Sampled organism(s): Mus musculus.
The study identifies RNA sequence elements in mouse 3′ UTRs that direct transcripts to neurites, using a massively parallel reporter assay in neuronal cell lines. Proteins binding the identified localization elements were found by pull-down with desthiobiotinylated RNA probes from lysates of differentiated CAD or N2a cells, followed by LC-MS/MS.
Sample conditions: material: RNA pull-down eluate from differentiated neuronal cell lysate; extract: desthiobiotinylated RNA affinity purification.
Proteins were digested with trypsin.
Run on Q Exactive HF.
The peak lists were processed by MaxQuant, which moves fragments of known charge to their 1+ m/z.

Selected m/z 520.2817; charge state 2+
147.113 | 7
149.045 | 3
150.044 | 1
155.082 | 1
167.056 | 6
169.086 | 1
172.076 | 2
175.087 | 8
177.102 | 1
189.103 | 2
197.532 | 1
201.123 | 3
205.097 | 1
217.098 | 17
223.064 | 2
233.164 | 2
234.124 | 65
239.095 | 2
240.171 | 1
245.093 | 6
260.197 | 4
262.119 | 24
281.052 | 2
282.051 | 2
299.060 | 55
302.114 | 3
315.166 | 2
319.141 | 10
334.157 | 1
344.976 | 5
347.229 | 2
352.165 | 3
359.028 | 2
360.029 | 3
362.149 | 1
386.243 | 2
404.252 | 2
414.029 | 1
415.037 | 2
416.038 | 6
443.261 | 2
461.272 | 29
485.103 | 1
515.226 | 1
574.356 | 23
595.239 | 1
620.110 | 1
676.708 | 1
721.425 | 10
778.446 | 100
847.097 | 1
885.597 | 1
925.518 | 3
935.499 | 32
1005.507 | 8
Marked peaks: {"y1 +K": 147.113, "y2 +L": 260.197, "y3 +S": 347.229, "y4 +G": 404.252, "y5 +G": 461.272, "y6 +I": 574.356, "y7 +F": 721.425, "y8 +G": 778.446, "y9 +F": 925.518, "b2 +NF": 262.119, "b3 +G": 319.141, "y4-H2O": 386.243, "y5-H2O": 443.261, "b2-NH3": 245.093, "b3-NH3": 302.114, "a2": 234.124, "int. FG-CO": 177.102, "int. SL": 201.123, "int. FG": 205.097, "int. IGGS": 315.166, "int. FGF": 352.165}
Top candidate: NFGFIGGSLK
Confidence: 0.99
Not ruled out: nothing close
Modifications: none; Formula: C49H74N12O13; Calculated mass: 1038.5498 Da; Error: -0.9 ppm; Intensity explained: 63%; Backbone bonds with an ion: 9 of 9; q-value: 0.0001; Observed mass: 1038.549 Da; Order taken from the database: none